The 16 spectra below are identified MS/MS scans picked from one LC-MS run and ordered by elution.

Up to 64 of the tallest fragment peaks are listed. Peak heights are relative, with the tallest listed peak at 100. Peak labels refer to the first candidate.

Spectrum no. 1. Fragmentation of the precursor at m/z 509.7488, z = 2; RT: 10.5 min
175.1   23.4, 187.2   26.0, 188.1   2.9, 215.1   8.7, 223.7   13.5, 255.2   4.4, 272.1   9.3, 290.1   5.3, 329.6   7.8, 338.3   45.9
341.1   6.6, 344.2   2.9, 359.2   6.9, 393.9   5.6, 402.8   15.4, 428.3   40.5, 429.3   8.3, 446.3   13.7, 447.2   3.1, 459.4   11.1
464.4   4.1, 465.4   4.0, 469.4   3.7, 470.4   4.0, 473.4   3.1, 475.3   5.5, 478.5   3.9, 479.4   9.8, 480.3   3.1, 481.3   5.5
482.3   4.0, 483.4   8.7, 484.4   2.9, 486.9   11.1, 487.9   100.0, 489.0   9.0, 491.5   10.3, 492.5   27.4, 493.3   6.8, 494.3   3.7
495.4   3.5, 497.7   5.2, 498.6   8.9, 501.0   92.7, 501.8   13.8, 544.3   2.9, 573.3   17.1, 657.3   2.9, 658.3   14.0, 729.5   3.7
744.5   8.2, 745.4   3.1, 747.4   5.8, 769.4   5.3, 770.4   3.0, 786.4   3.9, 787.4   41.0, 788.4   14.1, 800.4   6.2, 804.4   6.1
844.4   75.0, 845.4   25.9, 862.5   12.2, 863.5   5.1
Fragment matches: {"y1 +R": 175.1, "y2 +D": 290.1, "y3 +R": 446.3, "y5²⁺ +ND": 338.3, "y6 +E": 804.4, "y6²⁺": 402.8, "y7²⁺ +I": 459.4, "b2 +TI": 215.1, "b3 +E": 344.2, "b5 +ND": 573.3, "b6 +R": 729.5, "b7 +D": 844.4, "y3-H2O": 428.3, "y4-NH3": 544.3, "y5-H2O": 657.3, "y5-NH3": 658.3, "y6-H2O": 786.4, "y6-NH3": 787.4, "a2": 187.2, "y2-H2O or y4-H2O²⁺": 272.1, "precursor-H2O²⁺": 501.0, "y3-H2O+i": 429.3, "y3+i": 447.2, "y6-NH3+i": 788.4, "b7+i": 845.4}
Likeliest peptide: TIENDRDR
Confidence: confident, 99%
Not ruled out: -
Elemental formula: C39H67N15O17

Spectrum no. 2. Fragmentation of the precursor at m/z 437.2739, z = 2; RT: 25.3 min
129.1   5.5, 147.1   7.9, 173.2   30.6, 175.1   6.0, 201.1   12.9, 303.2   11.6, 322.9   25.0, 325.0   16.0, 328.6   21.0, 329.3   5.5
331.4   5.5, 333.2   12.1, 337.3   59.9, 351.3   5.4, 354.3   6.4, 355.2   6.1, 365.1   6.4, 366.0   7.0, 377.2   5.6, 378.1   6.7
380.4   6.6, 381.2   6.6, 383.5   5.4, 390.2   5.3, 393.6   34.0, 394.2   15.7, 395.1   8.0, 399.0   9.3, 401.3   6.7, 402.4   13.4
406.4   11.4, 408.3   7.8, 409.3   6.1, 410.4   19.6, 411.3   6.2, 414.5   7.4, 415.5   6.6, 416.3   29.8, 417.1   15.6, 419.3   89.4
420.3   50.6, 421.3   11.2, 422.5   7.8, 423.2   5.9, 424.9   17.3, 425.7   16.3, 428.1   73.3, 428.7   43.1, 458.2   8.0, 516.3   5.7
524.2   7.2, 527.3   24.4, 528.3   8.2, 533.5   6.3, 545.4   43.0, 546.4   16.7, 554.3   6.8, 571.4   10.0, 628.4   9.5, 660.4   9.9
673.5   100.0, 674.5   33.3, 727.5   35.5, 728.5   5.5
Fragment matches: {"y1 +K": 147.1, "y3 +GV": 303.2, "y4 +I": 416.3, "y5 +E": 545.4, "y6 +K": 673.5, "y6²⁺": 337.3, "b2 +SL": 201.1, "b3 +K": 329.3, "b4 +E": 458.2, "b5 +I": 571.4, "b6 +G": 628.4, "b7 +V": 727.5, "y1-H2O": 129.1, "y5-H2O": 527.3, "b5-NH3": 554.3, "a2": 173.2, "precursor-H2O²⁺": 428.1, "y5+i": 546.4, "y6+i": 674.5, "b7+i": 728.5}
Likeliest peptide: SLKEIGVK
Confidence: confident, 99%
Not ruled out: -
Elemental formula: C39H72N10O12

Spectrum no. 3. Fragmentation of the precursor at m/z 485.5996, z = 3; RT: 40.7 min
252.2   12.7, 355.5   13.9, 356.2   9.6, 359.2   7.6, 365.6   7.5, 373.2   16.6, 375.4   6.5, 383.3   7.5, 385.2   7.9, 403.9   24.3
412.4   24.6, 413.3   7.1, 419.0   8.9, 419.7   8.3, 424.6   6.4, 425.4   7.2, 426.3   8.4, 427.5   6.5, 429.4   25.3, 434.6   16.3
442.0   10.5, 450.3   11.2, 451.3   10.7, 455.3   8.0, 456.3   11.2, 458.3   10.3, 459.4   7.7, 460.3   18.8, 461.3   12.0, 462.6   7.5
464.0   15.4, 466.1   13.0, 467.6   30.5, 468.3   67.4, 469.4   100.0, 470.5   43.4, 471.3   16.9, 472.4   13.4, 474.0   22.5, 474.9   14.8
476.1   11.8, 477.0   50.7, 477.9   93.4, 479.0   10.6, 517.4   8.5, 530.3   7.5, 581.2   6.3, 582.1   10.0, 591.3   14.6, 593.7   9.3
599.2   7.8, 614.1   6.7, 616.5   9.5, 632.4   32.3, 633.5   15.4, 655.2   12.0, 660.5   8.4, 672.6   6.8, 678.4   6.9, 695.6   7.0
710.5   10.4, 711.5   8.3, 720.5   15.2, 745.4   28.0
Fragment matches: {"y5": 632.4, "y6 +L": 745.4, "y6²⁺": 373.2, "b7": 710.5, "b8²⁺ +L": 412.4, "y4 or b10-H2O²⁺": 517.4, "y5+i": 633.5}
Likeliest peptide: KPIDAGQLDLQEK
Confidence: probable, 95%
Not ruled out: -
Elemental formula: C63H107N17O22

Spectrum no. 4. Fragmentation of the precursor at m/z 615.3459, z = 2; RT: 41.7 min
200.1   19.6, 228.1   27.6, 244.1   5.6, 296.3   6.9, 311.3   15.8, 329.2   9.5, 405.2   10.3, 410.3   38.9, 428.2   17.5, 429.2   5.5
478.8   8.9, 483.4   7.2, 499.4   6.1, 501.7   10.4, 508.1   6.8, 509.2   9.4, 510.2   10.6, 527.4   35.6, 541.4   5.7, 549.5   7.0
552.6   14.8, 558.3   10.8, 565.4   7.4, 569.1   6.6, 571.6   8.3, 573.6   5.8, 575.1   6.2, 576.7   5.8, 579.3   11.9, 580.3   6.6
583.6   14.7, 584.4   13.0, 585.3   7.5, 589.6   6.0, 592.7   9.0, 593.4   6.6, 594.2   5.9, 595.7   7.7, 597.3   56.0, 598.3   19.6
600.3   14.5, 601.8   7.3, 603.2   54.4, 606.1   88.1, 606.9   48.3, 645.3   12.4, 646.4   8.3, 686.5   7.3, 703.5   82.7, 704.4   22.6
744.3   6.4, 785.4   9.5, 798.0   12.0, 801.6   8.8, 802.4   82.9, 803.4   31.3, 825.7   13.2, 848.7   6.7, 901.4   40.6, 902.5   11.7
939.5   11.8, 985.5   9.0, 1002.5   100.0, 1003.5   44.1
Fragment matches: {"y4": 405.2, "y7 +GQL": 703.5, "y8 +V": 802.4, "y9 +V": 901.4, "y10 +T": 1002.5, "y11²⁺ +I": 558.3, "b2 +NI": 228.1, "b3 +T": 329.2, "b4 +V": 428.2, "b5 +V": 527.4, "b9": 939.5, "y8-NH3": 785.4, "y10-NH3": 985.5, "b3-H2O": 311.3, "b4-H2O": 410.3, "b5-H2O": 509.2, "b5-NH3": 510.2, "a2": 200.1, "a5": 499.4, "precursor-H2O²⁺": 606.1, "b4+i": 429.2, "y7+i": 704.4, "y8+i": 803.4, "y9+i": 902.5, "y10+i": 1003.5}
Likeliest peptide: NITVVGQLNSGK
Confidence: confident, 99%
Not ruled out: -
Elemental formula: C52H92N16O18

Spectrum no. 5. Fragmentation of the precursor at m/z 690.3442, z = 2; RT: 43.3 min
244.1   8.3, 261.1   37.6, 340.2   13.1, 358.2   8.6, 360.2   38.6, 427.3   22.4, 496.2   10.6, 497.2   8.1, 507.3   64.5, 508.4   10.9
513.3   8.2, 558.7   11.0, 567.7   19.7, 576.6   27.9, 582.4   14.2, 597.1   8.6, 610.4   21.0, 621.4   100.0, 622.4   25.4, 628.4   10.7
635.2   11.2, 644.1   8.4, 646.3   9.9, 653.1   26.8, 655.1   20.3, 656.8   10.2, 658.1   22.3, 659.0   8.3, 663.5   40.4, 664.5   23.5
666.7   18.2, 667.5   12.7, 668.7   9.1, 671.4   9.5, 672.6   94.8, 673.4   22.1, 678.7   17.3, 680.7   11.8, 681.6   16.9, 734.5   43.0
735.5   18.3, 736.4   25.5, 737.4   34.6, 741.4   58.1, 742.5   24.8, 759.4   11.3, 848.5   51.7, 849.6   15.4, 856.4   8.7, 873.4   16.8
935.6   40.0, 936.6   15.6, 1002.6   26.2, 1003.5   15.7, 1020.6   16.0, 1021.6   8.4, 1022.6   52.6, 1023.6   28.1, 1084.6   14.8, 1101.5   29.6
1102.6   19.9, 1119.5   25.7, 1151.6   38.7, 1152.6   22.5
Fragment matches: {"y2 +NK": 261.1, "y3 +V": 360.2, "y4 +F": 507.3, "y5 +N": 621.4, "y6 +L": 734.5, "y7 +N": 848.5, "y8 +S": 935.6, "y9 +S": 1022.6, "y10 +E": 1151.6, "y10²⁺": 576.6, "b3 +EVE": 358.2, "b6 +SSN": 646.3, "b7 +L": 759.4, "b8 +N": 873.4, "b9 +F": 1020.6, "b10 +V": 1119.5, "y2-NH3": 244.1, "b3-H2O": 340.2, "b7-H2O": 741.4, "b8-NH3": 856.4, "b10-H2O": 1101.5, "precursor-H2O²⁺": 681.6, "y4+i": 508.4, "y5+i": 622.4, "y6+i": 735.5, "b7-H2O+i": 742.5, "y7+i": 849.6, "y8+i": 936.6, "b9+i": 1021.6, "y9+i": 1023.6, "b10-H2O+i": 1102.6, "y10+i": 1152.6}
Likeliest peptide: EVESSNLNFVNK
Confidence: confident, 99%
Not ruled out: -
Elemental formula: C59H94N16O22

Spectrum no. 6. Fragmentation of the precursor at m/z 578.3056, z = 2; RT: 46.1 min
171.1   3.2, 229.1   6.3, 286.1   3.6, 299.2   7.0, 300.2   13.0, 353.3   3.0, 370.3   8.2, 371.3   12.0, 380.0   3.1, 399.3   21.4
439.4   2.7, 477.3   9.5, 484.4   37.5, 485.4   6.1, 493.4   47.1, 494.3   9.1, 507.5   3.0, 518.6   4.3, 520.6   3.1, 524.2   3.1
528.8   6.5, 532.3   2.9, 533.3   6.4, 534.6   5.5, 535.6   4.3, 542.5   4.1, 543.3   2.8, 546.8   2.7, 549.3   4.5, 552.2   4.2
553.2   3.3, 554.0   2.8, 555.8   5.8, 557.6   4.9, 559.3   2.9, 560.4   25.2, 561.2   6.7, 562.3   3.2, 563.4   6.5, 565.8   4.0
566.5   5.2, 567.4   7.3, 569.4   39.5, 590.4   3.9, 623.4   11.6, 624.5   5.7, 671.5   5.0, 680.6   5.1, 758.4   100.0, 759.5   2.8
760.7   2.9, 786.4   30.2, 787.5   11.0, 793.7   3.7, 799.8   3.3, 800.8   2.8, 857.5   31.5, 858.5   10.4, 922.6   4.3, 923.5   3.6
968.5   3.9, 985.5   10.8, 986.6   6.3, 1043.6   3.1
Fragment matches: {"y4": 494.3, "y5 +E": 623.4, "y6 +Y": 786.4, "y7 +A": 857.5, "y8 +Q": 985.5, "y8²⁺": 493.4, "y9²⁺ +A": 528.8, "b2 +VA": 171.1, "b3 +Q": 299.2, "b4 +A": 370.3, "b5 +Y": 533.3, "b8 +EFI": 922.6, "y4-NH3": 477.3, "y8-NH3": 968.5, "y8-H2O²⁺": 484.4, "b4-NH3": 353.3, "precursor-H2O²⁺": 569.4, "y5+i": 624.5, "y6+i": 787.5, "y7+i": 858.5, "y8+i": 986.6}
Likeliest peptide: VAQAYEFISK
Confidence: confident, 99%
Not ruled out: -
Elemental formula: C54H82N12O16

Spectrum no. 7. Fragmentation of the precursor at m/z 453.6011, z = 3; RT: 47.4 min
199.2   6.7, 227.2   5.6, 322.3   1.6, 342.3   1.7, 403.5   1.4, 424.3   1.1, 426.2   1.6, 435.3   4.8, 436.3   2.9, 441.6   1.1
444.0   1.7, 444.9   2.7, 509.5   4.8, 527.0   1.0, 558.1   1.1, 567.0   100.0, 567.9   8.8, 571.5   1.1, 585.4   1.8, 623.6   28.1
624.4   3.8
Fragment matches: {"y9²⁺": 509.5, "y10²⁺ +D": 567.0, "y11²⁺ +L": 623.6, "b2 +IL": 227.2, "a2": 199.2}
Likeliest peptide: ILDLVENSSIKK
Confidence: probable, 90%
Not ruled out: -
Elemental formula: C60H107N15O20

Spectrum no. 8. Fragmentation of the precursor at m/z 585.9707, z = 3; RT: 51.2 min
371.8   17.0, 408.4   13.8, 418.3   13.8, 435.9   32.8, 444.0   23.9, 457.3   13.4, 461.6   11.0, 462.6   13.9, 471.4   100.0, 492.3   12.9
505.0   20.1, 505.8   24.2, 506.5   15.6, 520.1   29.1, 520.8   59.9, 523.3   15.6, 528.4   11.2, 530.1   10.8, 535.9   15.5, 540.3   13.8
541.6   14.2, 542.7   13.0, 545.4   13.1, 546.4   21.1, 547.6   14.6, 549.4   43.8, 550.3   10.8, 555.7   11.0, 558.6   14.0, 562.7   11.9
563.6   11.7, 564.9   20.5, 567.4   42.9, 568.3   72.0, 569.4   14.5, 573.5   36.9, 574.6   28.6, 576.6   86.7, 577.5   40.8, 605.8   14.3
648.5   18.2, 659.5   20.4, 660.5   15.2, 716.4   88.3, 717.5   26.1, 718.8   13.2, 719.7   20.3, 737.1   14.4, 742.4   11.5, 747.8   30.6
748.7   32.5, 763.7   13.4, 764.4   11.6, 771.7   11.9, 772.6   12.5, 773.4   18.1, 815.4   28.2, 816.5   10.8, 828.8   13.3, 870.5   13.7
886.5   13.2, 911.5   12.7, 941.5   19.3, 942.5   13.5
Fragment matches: {"y4": 418.3, "y5 +Q": 546.4, "y6 +L": 659.5, "y7 +G": 716.4, "y8 +V": 815.4, "y8²⁺": 408.4, "y9 +A": 886.5, "y9²⁺": 444.0, "y15²⁺": 748.7, "b7": 742.4, "b8 +Q": 870.5, "b8²⁺": 435.9, "b9 +A": 941.5, "b9²⁺": 471.4, "b10²⁺ +V": 520.8, "b11²⁺ +G": 549.4, "b15²⁺": 747.8, "y7+i": 717.5, "y8+i": 816.5, "b9+i": 942.5}
Likeliest peptide: IM[+15.9949]PDTPAQAVGLQVGDK
Confidence: confident, 99%
Not ruled out: -
Elemental formula: C75H126N20O26S

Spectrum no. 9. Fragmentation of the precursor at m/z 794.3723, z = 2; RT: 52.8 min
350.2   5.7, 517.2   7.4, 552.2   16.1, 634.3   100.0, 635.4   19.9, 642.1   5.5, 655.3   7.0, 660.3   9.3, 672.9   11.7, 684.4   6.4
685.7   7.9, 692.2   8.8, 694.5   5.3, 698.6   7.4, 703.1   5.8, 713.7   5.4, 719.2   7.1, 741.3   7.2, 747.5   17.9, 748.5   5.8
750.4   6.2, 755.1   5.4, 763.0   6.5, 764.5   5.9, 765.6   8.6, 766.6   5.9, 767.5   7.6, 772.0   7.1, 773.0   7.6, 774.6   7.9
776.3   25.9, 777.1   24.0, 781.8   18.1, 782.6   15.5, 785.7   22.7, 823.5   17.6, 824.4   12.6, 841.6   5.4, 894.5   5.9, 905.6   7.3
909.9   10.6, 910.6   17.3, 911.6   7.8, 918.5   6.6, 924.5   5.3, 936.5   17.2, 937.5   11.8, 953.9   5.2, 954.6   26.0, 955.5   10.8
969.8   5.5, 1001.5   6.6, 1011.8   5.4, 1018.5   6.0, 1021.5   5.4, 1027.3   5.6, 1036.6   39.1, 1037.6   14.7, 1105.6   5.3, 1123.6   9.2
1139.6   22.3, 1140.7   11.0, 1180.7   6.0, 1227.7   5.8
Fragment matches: {"y6": 634.3, "y7 +I": 747.5, "y8 +Y": 910.6, "y10 +TQ": 1139.6, "b3 +EGY": 350.2, "b7": 841.6, "b8 +I": 954.6, "y9-NH3": 1021.5, "b6-H2O": 660.3, "b7-H2O": 823.5, "b8-H2O": 936.5, "precursor-H2O²⁺": 785.7, "y6+i": 635.4, "y7+i": 748.5, "y8+i": 911.6, "b8+i": 955.5, "y10+i": 1140.7}
Likeliest peptide: EGYVTQYIPGAM[+15.9949]DK
Confidence: probable, 90%
Not ruled out: -
Elemental formula: C70H106N16O24S

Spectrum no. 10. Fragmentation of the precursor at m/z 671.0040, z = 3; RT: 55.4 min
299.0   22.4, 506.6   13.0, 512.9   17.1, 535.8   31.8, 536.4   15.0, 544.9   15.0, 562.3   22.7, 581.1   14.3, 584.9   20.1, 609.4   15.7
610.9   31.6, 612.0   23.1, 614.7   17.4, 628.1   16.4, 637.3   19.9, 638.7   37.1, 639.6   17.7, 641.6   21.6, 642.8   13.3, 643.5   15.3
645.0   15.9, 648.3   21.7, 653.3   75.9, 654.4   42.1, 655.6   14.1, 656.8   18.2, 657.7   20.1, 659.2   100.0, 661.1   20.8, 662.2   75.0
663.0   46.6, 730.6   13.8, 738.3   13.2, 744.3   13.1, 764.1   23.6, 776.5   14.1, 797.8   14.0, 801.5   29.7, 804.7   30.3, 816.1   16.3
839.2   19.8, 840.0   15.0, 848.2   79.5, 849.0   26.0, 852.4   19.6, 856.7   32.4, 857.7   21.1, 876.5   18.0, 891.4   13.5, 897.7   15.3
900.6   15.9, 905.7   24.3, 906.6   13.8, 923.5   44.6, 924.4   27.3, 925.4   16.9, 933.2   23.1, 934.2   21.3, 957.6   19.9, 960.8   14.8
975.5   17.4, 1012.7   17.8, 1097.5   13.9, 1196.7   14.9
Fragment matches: {"y4": 536.4, "y5 +T": 637.3, "y7 +NT": 852.4, "y8 +A": 923.5, "y10²⁺ +SI": 562.3, "y17²⁺": 856.7, "b4": 299.0, "b12": 975.5, "b13²⁺ +I": 544.9, "b19²⁺": 876.5, "b13-H2O²⁺": 535.8, "y6 or b17²⁺": 738.3, "b20²⁺ or y19-H2O²⁺": 933.2, "y8+i": 924.4}
Likeliest peptide: AGAVSGTGATDSIANTTFEIK
Confidence: probable, 90%
Not ruled out: -
Elemental formula: C85H139N23O33

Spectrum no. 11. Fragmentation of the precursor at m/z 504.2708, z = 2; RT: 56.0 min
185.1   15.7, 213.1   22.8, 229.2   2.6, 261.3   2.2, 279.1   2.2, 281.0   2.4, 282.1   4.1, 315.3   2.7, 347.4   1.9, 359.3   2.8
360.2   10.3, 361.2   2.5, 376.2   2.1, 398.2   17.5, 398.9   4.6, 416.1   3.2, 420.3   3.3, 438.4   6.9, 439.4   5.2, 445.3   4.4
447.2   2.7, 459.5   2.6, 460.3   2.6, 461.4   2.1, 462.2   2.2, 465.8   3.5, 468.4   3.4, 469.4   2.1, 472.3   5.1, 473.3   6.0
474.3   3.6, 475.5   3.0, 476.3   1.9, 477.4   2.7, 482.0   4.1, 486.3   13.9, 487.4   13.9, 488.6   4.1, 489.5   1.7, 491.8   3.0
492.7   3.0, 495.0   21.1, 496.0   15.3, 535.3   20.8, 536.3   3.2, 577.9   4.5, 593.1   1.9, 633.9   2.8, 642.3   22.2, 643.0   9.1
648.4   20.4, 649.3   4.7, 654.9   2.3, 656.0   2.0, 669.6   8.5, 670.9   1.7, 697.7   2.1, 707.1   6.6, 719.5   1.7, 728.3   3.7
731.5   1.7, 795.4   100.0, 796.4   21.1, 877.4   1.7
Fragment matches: {"y3 +MNR": 420.3, "y4 +D": 535.3, "y5 +I": 648.4, "y6 +F": 795.4, "y6²⁺": 398.2, "b2 +VI": 213.1, "b3 +F": 360.2, "b4 +I": 473.3, "b6 +DM": 719.5, "a2": 185.1, "a4": 445.3, "precursor-H2O²⁺": 495.0, "b3+i": 361.2, "y4+i": 536.3, "y5+i": 649.3, "y6+i": 796.4}
Likeliest peptide: VIFIDMNR
Confidence: confident, 98%
Not ruled out: -
Elemental formula: C45H74N12O12S

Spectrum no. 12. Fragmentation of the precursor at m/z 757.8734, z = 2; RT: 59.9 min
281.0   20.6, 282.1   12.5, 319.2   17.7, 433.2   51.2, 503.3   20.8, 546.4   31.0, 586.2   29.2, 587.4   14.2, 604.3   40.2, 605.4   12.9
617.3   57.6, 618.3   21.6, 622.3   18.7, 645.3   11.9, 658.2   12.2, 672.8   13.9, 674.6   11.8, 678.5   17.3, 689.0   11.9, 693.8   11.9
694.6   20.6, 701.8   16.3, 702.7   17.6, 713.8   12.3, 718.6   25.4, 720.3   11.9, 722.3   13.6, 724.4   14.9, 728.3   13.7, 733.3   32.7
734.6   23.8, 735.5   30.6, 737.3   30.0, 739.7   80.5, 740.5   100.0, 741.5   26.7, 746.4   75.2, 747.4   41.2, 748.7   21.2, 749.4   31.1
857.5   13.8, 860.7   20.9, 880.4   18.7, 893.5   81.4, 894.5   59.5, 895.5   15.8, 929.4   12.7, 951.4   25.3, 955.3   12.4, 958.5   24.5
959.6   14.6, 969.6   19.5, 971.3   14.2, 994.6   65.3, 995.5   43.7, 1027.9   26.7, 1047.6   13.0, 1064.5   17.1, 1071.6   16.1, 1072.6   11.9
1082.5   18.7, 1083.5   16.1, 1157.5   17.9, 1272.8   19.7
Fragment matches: {"y3 +ATK": 319.2, "y4 +N": 433.2, "y5 +I": 546.4, "y6 +A": 617.3, "y7 +E": 746.4, "y8 +F": 893.5, "y9 +T": 994.6, "y10 +Y": 1157.5, "y11 +D": 1272.8, "b5": 622.3, "b8 +FEA": 969.6, "b9 +I": 1082.5, "b4-H2O": 503.3, "b5-H2O": 604.3, "b7-H2O": 880.4, "b8-H2O": 951.4, "b9-H2O": 1064.5, "precursor-H2O²⁺": 748.7, "b5-H2O+i": 605.4, "y6+i": 618.3, "y7+i": 747.4, "y8+i": 894.5, "y9+i": 995.5, "b9+i": 1083.5}
Likeliest peptide: ELDYTFEAINATK
Confidence: confident, 99%
Not ruled out: -
Elemental formula: C68H103N15O24

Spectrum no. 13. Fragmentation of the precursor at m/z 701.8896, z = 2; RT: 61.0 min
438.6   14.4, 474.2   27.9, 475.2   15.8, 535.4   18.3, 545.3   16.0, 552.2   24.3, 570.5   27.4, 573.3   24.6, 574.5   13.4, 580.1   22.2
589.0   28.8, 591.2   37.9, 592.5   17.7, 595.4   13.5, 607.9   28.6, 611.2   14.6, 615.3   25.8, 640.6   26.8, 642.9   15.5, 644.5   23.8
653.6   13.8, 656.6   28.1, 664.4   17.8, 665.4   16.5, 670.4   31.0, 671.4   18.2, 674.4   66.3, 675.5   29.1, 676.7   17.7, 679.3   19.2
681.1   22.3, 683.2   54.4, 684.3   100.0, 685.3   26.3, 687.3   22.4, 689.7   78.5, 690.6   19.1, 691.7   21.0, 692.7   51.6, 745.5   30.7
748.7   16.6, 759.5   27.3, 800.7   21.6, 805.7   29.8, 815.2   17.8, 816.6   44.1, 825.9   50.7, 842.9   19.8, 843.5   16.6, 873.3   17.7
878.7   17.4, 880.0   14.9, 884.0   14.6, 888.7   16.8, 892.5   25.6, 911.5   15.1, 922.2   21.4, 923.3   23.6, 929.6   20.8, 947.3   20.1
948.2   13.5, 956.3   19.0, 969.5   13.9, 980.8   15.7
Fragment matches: {"y4": 474.2, "y5 +V": 573.3, "y6 +A": 644.5, "y7 +T": 745.5, "y8 +A": 816.6, "b8": 759.5, "b10 +AV": 929.6, "b10-H2O": 911.5, "precursor-H2O²⁺": 692.7}
Likeliest peptide: LITGAMATAVIEGR
Confidence: confident, 99%
Not ruled out: -
Elemental formula: C60H107N17O19S

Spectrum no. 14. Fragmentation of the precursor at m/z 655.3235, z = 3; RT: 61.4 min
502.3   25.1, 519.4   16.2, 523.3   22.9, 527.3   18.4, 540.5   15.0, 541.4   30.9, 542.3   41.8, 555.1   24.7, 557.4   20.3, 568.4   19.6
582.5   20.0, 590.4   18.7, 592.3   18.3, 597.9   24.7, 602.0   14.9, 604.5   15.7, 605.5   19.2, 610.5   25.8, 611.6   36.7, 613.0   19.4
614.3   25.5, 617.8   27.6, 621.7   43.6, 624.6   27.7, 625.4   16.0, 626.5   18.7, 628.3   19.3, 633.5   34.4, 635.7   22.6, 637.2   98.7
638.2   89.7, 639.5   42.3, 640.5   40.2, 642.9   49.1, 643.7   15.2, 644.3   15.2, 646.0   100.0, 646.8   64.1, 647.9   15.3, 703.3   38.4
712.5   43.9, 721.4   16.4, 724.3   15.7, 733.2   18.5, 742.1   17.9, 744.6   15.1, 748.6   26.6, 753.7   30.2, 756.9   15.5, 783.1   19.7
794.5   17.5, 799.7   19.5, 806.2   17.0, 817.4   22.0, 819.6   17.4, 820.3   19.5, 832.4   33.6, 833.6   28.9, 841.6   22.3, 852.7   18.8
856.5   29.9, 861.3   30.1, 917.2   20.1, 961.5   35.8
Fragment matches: {"y6": 703.3, "y7 +E": 832.4, "y8 +E": 961.5, "y9²⁺ +F": 555.1, "y12²⁺ +SNN": 712.5, "b5": 541.4, "b6 +S": 628.3, "b8 +NN": 856.5, "b9²⁺ +F": 502.3, "b15²⁺": 852.7}
Likeliest peptide: LTVNISNNFEEDDVINK
Confidence: probable, 90%
Not ruled out: -
Elemental formula: C84H134N22O32

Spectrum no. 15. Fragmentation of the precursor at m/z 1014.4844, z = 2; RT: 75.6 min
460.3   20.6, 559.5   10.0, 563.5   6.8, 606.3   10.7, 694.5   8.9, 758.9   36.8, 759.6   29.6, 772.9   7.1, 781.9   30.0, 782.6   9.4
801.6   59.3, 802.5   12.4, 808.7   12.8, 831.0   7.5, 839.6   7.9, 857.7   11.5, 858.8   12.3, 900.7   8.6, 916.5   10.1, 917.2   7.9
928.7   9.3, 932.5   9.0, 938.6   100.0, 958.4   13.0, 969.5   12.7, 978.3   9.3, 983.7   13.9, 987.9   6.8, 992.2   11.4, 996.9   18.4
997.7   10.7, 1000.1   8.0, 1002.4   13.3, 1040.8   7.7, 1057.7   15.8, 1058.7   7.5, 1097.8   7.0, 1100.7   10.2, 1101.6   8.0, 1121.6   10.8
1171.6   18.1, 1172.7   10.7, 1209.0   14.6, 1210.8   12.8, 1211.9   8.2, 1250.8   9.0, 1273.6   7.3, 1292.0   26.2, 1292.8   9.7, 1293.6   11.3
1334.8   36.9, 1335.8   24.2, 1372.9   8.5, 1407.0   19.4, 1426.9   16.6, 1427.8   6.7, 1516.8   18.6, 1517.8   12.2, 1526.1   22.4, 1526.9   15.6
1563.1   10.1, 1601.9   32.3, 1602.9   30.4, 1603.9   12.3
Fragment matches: {"y5": 606.3, "y8 +DTF": 969.5, "y9 +M": 1100.7, "y10 +A": 1171.6, "y11 +Y": 1334.8, "y14 +PGI": 1601.9, "y14²⁺": 801.6, "b7": 694.5, "b8 +Y": 857.7, "b9 +A": 928.7, "b6-H2O": 563.5, "b8-H2O": 839.6, "y9+i": 1101.6, "y10+i": 1172.7, "y11+i": 1335.8, "y14+i": 1602.9}
Likeliest peptide: VVDLPGIYAMDTFSNEEK
Confidence: probable, 90%
Not ruled out: -
Elemental formula: C90H138N20O31S

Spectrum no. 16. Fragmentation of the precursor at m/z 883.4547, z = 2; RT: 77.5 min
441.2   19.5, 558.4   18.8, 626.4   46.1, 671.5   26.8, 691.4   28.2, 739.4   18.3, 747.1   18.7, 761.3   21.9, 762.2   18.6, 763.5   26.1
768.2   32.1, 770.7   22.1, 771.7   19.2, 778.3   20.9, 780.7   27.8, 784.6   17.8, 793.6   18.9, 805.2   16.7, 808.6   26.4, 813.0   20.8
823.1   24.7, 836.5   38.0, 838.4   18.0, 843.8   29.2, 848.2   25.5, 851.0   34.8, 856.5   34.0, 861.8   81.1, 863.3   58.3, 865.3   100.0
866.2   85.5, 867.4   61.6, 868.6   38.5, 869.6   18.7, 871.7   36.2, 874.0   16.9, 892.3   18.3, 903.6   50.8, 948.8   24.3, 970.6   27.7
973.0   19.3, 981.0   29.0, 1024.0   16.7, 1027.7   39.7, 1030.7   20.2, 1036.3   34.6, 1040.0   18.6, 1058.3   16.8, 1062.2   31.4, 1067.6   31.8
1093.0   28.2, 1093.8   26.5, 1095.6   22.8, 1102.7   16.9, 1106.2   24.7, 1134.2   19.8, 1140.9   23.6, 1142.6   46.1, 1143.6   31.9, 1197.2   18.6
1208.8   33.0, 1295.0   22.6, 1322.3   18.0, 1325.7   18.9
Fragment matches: {"y4": 558.4, "y5 +I": 671.5, "y6 +I": 784.6, "y8 +DQ": 1027.7, "y9 +L": 1140.9, "y11 +NA": 1325.7, "y13²⁺ +TV": 763.5, "b4": 441.2, "b6 +NA": 626.4, "b7 +L": 739.4, "b10 +DQI": 1095.6, "b11 +I": 1208.8, "b8-H2O": 836.5}
Likeliest peptide: [-17.0265]-QETVNALDQIITYFK
Confidence: probable, 90%
Not ruled out: -
Elemental formula: C81H124N18O26

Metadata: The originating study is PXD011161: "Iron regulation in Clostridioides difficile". The biological material was derived from Clostridioides difficile 050-P50-2011. The sample: material: cells (cytoplasmic proteome); genotype: wild type; treatment: low iron; dose: 0.2 µM iron; time: exponential growth phase; medium: Clostridium difficile minimal medium (CDMM). For digestion, trypsin was used. The measurements used LTQ Orbitrap Elite as the mass spectrometer and CID for fragmentation. Expect fragment mass errors of up to 0.5 m/z.